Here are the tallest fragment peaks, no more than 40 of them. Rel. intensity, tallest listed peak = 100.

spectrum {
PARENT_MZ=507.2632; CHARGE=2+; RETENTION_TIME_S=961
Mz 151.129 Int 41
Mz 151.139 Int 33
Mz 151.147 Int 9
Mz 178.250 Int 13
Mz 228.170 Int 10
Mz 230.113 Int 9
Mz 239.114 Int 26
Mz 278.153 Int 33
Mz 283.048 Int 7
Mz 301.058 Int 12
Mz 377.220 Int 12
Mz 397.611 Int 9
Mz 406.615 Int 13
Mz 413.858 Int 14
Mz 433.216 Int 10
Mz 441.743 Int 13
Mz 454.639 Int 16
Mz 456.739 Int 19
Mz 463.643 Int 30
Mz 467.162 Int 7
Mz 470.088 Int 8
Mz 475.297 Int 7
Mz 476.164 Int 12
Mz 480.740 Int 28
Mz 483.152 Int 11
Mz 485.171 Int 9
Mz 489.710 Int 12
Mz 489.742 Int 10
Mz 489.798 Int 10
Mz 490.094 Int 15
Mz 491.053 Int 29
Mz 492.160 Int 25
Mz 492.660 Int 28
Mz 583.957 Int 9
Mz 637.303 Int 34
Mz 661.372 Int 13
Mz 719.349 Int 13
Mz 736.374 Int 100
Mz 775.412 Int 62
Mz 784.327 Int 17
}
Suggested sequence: THNNAVVKM
Match confidence: 0.99
Modifications: none; Formula: C42H72N14O13S; Protein: Hexokinase-1 (HK1, P19367); Protein's organism: Homo sapiens; Observed mass: 1012.512 Da
Fragment matches: 239.11 b2, 278.15 y2, 377.22 y3, 456.74 y8²⁺, 637.30 b6, 661.37 y6, 719.35 b7-NH3, 736.37 b7, 775.41 y7

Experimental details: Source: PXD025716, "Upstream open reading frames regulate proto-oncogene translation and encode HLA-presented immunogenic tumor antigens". The sample comes from Homo sapiens. Immunopeptidome study searching for HLA class I ligands derived from upstream open reading frames (uORFs) in malignant and benign tissues to find tumor-associated antigens. This deposit holds only benign CD34-enriched hematopoietic progenitor cells from five donors, each measured in 3 to 5 technical replicate injections. Experimental condition: material: CD34-enriched hematopoietic progenitor cells from mobilized blood; clinical group: benign (no hematological malignancy); extract: HLA class I peptides (W6/32 immunoaffinity); method: nano-LC-MS/MS, Orbitrap Fusion Lumos, CID, positive. Take into account that no protease digestion was applied to these peptides. Peptides were fragmented with CID.